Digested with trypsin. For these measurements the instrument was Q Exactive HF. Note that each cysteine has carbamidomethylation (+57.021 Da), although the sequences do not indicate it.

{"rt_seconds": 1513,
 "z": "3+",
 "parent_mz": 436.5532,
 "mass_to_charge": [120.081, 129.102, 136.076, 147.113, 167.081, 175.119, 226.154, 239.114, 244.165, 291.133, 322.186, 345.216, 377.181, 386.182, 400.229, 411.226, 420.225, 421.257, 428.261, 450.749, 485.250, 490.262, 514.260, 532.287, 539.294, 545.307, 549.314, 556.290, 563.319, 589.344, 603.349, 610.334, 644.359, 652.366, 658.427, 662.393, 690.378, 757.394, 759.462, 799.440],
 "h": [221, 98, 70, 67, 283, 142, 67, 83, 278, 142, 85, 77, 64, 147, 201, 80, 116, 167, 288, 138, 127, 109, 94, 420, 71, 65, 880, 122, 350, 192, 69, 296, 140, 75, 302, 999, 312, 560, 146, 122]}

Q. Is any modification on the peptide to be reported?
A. No, none to report.

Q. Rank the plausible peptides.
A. EMFTHVFATPK
Certainty: confident, 99%
Also possible: none

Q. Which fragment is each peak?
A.
147.11 y1
244.17 y2
345.22 y3
563.32 y5
662.39 y6
799.44 y7
400.23 y7++
450.75 y8++
129.10 y1-H2O
226.15 y2-H2O
545.31 y5-H2O
386.18 int FTH
485.25 int FTHV
120.08 imm(F)

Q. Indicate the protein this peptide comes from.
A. Brix domain-containing protein (PPAR00522_LOCUS21075, A0A7S0VNY4, Polytomella parva), residues 162 to 172.